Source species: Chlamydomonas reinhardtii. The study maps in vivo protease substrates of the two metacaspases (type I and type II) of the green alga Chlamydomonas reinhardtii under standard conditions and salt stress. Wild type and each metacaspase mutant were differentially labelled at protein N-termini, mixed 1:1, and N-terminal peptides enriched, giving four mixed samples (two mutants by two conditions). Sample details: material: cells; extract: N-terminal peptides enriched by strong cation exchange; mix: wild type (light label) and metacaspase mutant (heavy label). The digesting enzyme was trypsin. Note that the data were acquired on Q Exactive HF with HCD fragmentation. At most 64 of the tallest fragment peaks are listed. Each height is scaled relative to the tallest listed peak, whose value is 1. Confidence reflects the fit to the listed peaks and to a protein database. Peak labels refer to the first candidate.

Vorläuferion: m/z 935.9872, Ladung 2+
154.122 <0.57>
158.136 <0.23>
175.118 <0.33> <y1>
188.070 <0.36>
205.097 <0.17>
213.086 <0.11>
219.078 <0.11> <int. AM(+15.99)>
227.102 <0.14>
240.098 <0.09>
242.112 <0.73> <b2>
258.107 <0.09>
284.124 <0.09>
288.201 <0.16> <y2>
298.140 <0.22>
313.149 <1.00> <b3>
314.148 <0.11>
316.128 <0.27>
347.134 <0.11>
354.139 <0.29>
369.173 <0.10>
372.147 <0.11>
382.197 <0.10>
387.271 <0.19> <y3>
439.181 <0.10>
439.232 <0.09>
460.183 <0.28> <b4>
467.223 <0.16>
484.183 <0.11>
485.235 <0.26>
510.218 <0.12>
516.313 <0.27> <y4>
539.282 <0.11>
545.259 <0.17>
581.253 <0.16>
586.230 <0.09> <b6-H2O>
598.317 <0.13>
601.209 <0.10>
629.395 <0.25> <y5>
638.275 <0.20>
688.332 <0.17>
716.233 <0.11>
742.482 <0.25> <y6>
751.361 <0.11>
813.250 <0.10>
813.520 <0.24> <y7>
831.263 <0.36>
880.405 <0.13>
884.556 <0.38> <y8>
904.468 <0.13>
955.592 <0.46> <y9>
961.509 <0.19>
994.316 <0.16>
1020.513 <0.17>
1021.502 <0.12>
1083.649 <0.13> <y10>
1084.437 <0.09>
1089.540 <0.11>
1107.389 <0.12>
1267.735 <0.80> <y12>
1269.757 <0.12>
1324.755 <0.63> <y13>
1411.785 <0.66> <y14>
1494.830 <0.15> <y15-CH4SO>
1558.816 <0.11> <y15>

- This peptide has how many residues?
  Peptide length = 18 residues.

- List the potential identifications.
  (+42.01)-AQAM(+15.99)SGPSQAAALLEVLR (almost certain)